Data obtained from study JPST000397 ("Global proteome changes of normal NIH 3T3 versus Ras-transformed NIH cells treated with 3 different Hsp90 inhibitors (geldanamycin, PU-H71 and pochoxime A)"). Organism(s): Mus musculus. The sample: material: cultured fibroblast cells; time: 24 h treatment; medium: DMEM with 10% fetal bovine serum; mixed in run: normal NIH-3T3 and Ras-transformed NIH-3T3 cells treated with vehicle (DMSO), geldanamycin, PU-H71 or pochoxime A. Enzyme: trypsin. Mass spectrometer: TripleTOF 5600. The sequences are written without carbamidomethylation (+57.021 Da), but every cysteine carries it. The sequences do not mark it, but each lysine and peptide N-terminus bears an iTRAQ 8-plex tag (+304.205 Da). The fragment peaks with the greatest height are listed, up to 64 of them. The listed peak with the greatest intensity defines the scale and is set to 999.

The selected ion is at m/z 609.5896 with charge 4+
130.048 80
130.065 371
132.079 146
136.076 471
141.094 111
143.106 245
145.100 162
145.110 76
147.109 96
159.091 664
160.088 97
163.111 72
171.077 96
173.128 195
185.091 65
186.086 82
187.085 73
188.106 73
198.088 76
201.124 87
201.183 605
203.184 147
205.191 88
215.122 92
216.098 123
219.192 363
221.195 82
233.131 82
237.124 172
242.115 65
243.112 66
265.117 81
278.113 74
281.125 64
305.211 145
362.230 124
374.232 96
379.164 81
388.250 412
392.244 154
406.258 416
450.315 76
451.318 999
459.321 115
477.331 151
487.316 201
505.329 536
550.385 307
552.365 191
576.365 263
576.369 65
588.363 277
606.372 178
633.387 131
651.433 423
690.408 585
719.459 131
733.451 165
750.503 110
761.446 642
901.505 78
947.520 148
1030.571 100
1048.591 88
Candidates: {"TVAGGAWTYNTTSAVTVK": 0.99}
PTMs: only the fixed ones | Elemental formula: C95[13C]14H175N27[15N]2O33 | Theoretical neutral mass: 2434.3317 Da | Error: -1.0 ppm | Backbone bonds with an ion: 11 of 17 | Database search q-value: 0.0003 | Protein's organism: Mus musculus | Residues the ladder does not order: T8-A14
Peaks accounted for: {"y(1)": 451.318, "y(2)": 550.385, "y(3)": 651.433, "y(4)": 750.503, "b(1)": 406.258, "b(2)": 505.329, "b(3)": 576.365, "b(4)": 633.387, "b(5)": 690.408, "b(6)": 761.446, "b(7)": 947.520, "b(2)-H2O": 487.316, "b(8)-H2O": 1030.571, "a(2)": 477.331, "a(6)": 733.451, "internal VT-CO": 173.128, "internal AGG": 186.086, "internal NT-H2O": 198.088, "internal VT": 201.124, "internal NT": 216.098, "internal TY-CO": 237.124, "internal TY": 265.117, "internal YN": 278.113, "imm Y": 136.076, "imm W": 159.091, "tag ion": 305.211}